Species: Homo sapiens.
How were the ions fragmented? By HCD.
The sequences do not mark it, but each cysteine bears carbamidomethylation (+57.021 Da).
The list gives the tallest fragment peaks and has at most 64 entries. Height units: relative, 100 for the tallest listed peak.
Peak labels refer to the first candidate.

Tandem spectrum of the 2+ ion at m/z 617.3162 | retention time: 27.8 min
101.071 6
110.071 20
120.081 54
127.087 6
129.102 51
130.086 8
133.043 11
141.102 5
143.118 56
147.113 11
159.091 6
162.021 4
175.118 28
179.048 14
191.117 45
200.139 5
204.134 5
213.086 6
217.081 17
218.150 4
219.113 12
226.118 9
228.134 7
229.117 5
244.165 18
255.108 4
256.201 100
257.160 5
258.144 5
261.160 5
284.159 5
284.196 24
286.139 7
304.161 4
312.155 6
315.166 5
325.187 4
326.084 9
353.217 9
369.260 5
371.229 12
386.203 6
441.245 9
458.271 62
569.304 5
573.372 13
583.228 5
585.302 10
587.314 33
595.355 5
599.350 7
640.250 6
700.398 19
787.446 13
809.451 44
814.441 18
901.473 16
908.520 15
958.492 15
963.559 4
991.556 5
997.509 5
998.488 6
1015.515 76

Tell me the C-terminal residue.
It is arginine (R).

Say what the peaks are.
120.081: imm F
175.118: y1
191.117: a2
200.139: internal NI-CO
219.113: b2
228.134: internal NI
257.160: y2-NH3
284.159: internal PSV
315.166: internal SNI
441.245: y4-NH3
458.271: y4
569.304: y5-H2O
587.314: y5
700.398: y6
814.441: y7
901.473: y8
958.492: y9
997.509: y10-H2O
998.488: y10-NH3
1015.515: y10

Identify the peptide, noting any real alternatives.
AFGGSNIEPSVR
Reliability: 0.99
Close rivals: -

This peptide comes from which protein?
Utrophin (UTRN, P46939), residues 3010 to 3021.

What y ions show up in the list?
y1, y4, y5, y6, y7, y8, y9 and y10.